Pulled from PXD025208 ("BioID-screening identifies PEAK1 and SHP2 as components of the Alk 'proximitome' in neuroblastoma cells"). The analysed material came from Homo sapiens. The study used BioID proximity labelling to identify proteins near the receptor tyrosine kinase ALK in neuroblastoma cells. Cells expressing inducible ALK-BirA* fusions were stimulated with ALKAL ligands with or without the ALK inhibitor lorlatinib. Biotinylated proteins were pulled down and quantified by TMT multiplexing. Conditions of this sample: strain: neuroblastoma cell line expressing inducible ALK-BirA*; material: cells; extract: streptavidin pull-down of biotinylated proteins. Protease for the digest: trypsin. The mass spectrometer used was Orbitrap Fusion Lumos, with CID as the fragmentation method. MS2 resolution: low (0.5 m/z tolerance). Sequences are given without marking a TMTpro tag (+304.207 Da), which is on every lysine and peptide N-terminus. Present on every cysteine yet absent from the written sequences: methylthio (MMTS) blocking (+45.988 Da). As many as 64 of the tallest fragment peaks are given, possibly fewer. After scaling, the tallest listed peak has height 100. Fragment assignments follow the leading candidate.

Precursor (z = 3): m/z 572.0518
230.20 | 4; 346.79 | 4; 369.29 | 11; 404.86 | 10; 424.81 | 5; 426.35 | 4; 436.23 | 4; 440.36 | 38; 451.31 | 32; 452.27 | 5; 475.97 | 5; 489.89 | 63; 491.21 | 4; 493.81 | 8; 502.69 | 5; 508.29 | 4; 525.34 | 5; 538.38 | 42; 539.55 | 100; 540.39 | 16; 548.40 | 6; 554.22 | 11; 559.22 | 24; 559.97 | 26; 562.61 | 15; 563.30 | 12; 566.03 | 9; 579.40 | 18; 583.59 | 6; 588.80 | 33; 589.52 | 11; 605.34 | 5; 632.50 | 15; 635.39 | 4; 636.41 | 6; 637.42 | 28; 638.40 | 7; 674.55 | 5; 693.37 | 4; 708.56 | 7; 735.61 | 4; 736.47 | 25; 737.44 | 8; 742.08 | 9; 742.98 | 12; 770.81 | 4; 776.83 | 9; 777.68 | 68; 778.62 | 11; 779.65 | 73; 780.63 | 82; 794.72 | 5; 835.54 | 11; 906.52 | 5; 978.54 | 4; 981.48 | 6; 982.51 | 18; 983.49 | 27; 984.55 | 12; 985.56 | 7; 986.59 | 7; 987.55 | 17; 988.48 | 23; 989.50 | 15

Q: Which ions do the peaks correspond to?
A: b2++ 404.86, b3++ 440.36, y1+ 451.31, y1+ iso1 452.27, y2+ 538.38, b5++ 539.55, precursor-H2O+++ 566.03, b6++ 588.80, b7++ 632.50, y3+ 637.42, y3+ iso1 638.40, y4+ 736.47, a2+ 780.63, y5+ 835.54, y6+ 906.52, b4+ 978.54

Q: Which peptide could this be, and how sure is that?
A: KAAVVVSK, 99%

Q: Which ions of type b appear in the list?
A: b2, b3, b4, b5, b6 and b7.

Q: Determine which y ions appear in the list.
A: y1, y2, y3, y4, y5 and y6.

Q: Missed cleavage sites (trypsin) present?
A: 1 skipped, after K1.